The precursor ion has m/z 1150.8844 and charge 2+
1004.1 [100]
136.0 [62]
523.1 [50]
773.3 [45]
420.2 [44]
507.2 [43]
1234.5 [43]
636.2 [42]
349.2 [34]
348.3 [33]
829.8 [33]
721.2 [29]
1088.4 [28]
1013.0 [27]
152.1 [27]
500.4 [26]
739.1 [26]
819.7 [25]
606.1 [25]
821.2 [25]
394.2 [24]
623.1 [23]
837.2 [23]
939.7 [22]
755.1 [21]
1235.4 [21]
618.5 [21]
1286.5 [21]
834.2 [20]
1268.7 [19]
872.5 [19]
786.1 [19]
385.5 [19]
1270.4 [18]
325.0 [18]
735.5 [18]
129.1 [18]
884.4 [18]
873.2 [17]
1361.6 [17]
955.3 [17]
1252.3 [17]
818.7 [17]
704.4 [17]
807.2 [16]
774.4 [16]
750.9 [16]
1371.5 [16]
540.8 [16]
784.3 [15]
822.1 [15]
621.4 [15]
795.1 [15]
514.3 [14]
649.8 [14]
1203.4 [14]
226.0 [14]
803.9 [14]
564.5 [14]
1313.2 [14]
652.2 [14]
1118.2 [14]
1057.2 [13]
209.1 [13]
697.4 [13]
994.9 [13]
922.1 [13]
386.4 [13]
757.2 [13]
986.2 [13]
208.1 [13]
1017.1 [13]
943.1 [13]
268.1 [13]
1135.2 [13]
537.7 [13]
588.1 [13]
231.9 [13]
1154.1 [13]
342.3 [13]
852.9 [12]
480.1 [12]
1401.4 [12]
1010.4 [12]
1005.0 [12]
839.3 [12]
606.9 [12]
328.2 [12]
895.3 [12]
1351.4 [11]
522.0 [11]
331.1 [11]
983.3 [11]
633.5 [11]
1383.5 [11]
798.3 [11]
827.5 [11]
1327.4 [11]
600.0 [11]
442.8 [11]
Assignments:
129.1: y1-H2O
268.1: b2
325.0: b3
331.1: y3-H2O
349.2: y3
420.2: y4
507.2: y5
523.1: b5-H3PO4
636.2: y6
773.3: y7
774.4: y7 M+1
872.5: y8
1088.4: y10
1203.4: y11
1286.5: y12-H3PO4
Call: [Gln->pyro-Glu]-QRGS[Phospho]ET[Phospho]DT[Phospho]DSEVHESASDK - very high
Theoretical neutral mass: 2299.7556 Da
Error: -0.6 ppm
Intensity explained: 21%
Bonds covered: 10 of 18
From protein: Protein PRRC2C (Prrc2c, Q3TLH4)
Position in protein: 1233-1251
Residues the ladder does not order: Q1-R2, S4-T8, S10-E11, S17-K19

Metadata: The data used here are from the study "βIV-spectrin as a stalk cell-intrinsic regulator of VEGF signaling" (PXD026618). Sample origin: Mus musculus. Conditions of this sample: material: endothelial cells; extract: phosphopeptide enrichment, TiO2. The measurements were made on Orbitrap Fusion Lumos. Low-resolution MS/MS; allow 0.5 m/z on fragment masses.